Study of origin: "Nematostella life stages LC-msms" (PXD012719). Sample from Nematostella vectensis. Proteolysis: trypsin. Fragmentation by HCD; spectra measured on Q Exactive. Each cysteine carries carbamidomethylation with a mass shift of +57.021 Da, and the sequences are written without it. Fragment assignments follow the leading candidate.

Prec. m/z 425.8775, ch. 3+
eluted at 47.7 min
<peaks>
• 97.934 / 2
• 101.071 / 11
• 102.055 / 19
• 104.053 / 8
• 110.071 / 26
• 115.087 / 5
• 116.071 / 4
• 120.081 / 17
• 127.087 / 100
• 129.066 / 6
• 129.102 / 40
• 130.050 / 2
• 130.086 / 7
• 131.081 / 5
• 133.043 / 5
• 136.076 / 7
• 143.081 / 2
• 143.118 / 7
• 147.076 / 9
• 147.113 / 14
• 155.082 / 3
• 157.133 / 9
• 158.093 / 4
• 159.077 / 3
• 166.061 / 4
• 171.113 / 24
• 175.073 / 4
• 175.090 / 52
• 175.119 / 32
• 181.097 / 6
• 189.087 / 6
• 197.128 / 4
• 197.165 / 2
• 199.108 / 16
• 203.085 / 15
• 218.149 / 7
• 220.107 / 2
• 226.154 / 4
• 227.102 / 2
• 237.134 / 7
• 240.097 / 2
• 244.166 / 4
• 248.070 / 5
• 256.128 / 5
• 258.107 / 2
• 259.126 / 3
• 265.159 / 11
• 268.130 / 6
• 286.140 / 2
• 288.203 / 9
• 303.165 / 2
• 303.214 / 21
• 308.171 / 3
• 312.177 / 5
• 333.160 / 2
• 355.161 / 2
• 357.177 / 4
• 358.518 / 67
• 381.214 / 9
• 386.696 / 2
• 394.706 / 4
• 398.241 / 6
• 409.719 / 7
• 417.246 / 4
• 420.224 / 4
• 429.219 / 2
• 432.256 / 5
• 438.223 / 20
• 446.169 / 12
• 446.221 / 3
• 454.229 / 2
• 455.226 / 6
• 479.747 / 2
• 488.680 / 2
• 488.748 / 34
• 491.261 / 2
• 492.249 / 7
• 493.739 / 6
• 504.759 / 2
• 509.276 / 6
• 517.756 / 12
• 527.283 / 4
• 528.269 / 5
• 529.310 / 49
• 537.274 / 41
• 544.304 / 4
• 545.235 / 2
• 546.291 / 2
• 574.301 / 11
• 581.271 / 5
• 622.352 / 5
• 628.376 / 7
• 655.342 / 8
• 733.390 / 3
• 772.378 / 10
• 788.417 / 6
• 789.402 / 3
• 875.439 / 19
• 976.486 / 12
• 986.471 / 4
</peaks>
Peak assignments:
E immonium: 102.055
M immonium: 104.053
C(cam) immonium: 133.043
y1-NH3: 158.093
a2: 175.090
y1: 175.119
b2: 203.085
y4²⁺: 265.159
int. PTS-H2O: 268.130
int. PTS: 286.140
y2: 303.214
y9³⁺: 358.518
y6²⁺: 394.706
y7-H2O²⁺: 429.219
y3: 432.256
y7²⁺: 438.223
int. PTSC: 446.169
y8-H2O²⁺: 479.747
y8²⁺: 488.748
y9-H2O²⁺: 528.269
y4: 529.310
y9²⁺: 537.274
int. PTSCV: 545.235
y5: 628.376
y7: 875.439
y8: 976.486
Candidate sequences:
  AMPTSCVPEKR | 99%
Modifications: only the fixed ones
Chemical formula: C52H90N16O17S2
Theoretical neutral mass: 1274.6111 Da
Error: -0.4 ppm
Intensity explained: 45%
Protein match: UMOD/GP2/OIT3-like D8C domain-containing protein (NEMVEDRAFT_v1g239786, A7RPI5)
Residues: 90-100
Organism: Nematostella vectensis
Precursor neutral mass: 1274.611 Da
Peptide ends: one end was not made by the enzyme
Order not shown by the fragments: A1-M2